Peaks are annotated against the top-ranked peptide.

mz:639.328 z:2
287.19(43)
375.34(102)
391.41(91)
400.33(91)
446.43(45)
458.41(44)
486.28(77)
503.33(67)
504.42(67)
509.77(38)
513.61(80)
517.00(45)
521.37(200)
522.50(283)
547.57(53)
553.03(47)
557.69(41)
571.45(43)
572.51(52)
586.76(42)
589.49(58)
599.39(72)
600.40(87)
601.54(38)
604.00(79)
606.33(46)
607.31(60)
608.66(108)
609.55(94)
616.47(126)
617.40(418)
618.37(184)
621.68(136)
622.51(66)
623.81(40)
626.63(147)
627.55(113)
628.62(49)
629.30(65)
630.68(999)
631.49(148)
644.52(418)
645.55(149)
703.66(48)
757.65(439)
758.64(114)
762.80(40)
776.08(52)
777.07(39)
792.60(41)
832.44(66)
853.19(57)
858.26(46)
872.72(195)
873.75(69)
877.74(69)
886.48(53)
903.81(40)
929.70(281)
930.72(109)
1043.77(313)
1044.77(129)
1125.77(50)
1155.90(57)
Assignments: 375.34 [y3], 446.43 [y4], 503.33 [b5-H2O], 513.61 [y10-H2O^2], 521.37 [b5], 522.50 [y10^2], 547.57 [y5], 616.47 [b6-H2O], 617.40 [b6-NH3], 618.37 [b6-NH3 isotope], 626.63 [y6-H2O], 630.68 [prec-H2O^2], 644.52 [y6], 645.55 [y6 isotope], 757.65 [y7], 758.64 [y7 isotope], 832.44 [b8], 872.72 [y8], 873.75 [y8 isotope], 886.48 [b9-NH3], 929.70 [y9], 930.72 [y9 isotope], 1043.77 [y10], 1044.77 [y10 isotope]
Rank 1: YANGDLPTASIR
Conf.: toss-up
Other possibilities: YANGDIPTASIR, toss-up
These differ only by I and L, which have the same mass.
Measured neutral mass: 1276.641 Da

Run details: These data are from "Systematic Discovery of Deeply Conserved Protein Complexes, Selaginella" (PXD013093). The origin of the sample is Selaginella moellendorffii. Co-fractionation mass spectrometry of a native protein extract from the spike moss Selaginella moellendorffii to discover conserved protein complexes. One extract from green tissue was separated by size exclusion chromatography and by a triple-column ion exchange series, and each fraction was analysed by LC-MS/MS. The sample: run type: fraction series; material: green tissue; extract: native protein extract, size exclusion chromatography; fraction: SEC fraction 23. Digest: trypsin. Acquisition was done on Orbitrap Fusion Lumos. Low-resolution MS/MS; allow 0.5 m/z on fragment masses.